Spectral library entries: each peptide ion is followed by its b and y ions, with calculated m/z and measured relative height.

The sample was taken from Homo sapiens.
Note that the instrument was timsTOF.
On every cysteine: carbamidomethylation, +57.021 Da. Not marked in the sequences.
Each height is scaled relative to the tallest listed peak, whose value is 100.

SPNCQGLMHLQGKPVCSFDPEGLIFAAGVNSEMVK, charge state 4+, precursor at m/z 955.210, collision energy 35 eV
506.2643 : 37% y4, 513.2182 : 88% b9++
576.7896 : 90% y11++, 633.3315 : 76% y12++
633.7896 : 39% b11++, 707.3392 : 70% y6
782.9056 : 8% y15++, 806.4077 : 48% y7
863.4291 : 100% y8, 888.9455 : 54% y17++
934.4662 : 43% y9, 962.4797 : 43% y18++
1005.5034 : 50% y10, 1005.9957 : 65% y19++
1021.4739 : 52% b18++, 1152.5718 : 16% y11
1192.0350 : 25% b21++, 1220.5458 : 55% b22++
1333.6299 : 62% b24++

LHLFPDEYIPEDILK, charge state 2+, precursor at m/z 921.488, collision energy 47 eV
251.1503 : 100% b2, 260.1969 : 28% y2
364.2343 : 61% b3, 373.2809 : 9% y3
488.3079 : 22% y4, 511.3027 : 62% b4
608.3555 : 26% b5, 714.4033 : 61% y6
827.4873 : 13% y7, 852.4250 : 25% b7
990.5506 : 29% y8, 1015.4883 : 43% b8
1119.5933 : 18% y9, 1128.5724 : 20% b9
1234.6201 : 13% y10, 1331.6730 : 28% y11
1469.6947 : 30% b12, 1478.7413 : 25% y12

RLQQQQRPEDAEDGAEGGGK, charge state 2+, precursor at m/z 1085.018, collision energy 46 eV
575.2784 : 40% y7, 819.3479 : 100% y9
890.3850 : 85% y10, 1279.6501 : 19% b10
1594.7568 : 38% b13, 1643.7256 : 26% y16

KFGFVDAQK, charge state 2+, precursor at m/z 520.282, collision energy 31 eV
275.1714 : 30% y2, 346.2085 : 42% y3
461.2354 : 27% y4, 560.3038 : 24% y5
694.3559 : 30% b6, 764.3937 : 100% y7
765.3930 : 31% b7, 911.4622 : 25% y8

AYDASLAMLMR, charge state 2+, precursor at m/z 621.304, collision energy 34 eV
235.1077 : 88% b2, 306.1594 : 41% y2
350.1347 : 48% b3, 419.2435 : 32% y3
421.1718 : 78% b4, 508.2038 : 50% b5
550.2840 : 50% y4, 621.2878 : 46% b6
621.3211 : 100% y5, 734.4052 : 57% y6
821.4372 : 72% y7, 892.4743 : 45% y8
1007.5012 : 95% y9, 1170.5646 : 14% y10

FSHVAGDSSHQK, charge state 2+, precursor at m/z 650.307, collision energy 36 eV
412.2303 : 92% y3, 542.2722 : 38% b5
586.2944 : 32% y5, 758.3428 : 100% y7
829.3799 : 90% y8